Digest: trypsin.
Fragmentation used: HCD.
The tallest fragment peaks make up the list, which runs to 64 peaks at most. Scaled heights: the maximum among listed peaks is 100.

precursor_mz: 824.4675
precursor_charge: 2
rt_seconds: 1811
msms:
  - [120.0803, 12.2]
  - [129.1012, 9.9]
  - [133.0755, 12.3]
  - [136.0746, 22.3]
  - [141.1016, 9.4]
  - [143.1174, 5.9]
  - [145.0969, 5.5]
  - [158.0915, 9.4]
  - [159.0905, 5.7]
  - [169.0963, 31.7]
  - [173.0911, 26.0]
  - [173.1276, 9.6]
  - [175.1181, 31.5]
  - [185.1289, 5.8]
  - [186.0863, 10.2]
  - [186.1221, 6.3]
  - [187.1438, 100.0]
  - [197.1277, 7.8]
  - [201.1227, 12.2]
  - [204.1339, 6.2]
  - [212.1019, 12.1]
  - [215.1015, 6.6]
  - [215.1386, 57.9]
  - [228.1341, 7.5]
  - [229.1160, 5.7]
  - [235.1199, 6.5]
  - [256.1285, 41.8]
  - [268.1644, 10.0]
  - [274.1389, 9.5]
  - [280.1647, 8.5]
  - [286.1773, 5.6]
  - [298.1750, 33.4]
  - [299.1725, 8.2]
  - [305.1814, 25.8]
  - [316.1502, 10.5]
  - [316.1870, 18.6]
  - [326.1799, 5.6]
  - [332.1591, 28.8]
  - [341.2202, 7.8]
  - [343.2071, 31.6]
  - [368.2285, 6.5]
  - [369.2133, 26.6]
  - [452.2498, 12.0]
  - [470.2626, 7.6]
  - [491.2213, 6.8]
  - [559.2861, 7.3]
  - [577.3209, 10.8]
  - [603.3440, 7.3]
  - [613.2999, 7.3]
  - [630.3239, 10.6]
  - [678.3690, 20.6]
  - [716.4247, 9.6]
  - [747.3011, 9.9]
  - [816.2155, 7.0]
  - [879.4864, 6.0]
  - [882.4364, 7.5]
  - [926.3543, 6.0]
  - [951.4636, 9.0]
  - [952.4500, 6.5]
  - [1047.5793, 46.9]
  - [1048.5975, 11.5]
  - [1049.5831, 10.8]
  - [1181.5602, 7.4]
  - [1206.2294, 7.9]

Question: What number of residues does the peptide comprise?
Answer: It contains 16 residues.

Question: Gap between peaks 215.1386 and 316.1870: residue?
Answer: The spacing of 101.0484 matches threonine (T), whose residue mass is 101.0477.

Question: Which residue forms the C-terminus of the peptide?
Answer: Lysine, K.

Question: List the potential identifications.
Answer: TLTATLPAYLNALTGK [high, 99%]

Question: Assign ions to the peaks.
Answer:
129.1012 y(1)-H2O
136.0746 imm Y
186.1221 y(2)-H2O
187.1438 a(2)
197.1277 b(2)-H2O
204.1339 y(2)
215.1386 b(2)
256.1285 TAT-H2O internal
268.1644 LTA-H2O internal
274.1389 TAT internal
286.1773 LTA internal
298.1750 b(3)-H2O
299.1725 LNA internal
305.1814 y(3)
316.1870 b(3)
332.1591 PAY internal
369.2133 b(4)-H2O
470.2626 b(5)-H2O
559.2861 PAYLN internal
603.3440 y(6)
630.3239 PAYLNA internal
716.4247 y(7)
879.4864 y(8)
1047.5793 y(10)